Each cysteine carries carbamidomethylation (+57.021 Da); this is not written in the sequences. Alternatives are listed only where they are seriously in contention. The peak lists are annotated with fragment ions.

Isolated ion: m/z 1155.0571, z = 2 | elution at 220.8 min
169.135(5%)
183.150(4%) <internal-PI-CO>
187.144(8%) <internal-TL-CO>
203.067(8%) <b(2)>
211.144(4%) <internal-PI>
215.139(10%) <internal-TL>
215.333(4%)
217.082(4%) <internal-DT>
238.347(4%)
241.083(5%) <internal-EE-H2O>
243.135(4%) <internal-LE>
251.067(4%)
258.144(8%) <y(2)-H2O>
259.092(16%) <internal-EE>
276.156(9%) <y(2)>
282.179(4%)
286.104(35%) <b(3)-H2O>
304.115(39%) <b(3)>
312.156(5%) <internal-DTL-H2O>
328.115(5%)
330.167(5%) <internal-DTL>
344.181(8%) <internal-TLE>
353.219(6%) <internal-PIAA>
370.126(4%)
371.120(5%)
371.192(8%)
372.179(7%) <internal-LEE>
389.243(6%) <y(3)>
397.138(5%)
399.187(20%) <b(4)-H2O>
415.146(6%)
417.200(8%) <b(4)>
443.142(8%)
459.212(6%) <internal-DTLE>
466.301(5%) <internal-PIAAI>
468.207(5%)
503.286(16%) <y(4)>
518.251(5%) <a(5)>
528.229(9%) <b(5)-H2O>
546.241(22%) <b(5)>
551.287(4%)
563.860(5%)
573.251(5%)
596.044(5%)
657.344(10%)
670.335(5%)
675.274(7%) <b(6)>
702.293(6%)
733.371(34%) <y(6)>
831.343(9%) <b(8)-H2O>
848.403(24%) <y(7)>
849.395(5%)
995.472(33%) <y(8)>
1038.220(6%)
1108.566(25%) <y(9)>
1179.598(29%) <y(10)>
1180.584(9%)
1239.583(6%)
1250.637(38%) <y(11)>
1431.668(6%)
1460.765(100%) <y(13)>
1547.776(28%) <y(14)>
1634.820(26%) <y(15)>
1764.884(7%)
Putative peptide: SDTLEESSPIAAIFDTENLEK, 99%
Elemental formula: C99H157N23O40
Precursor error: +1.7 ppm
Share of listed intensity explained: 81%
Precursor neutral mass: 2308.100 Da

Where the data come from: Species sampled: Homo sapiens. Recorded for this sample: material: colon mucosa biopsy; clinical group: rheumatoid arthritis, gastrointestinal healthy; method: label-free LC-MS/MS, Q Exactive Plus, positive DDA. Frag. method: HCD.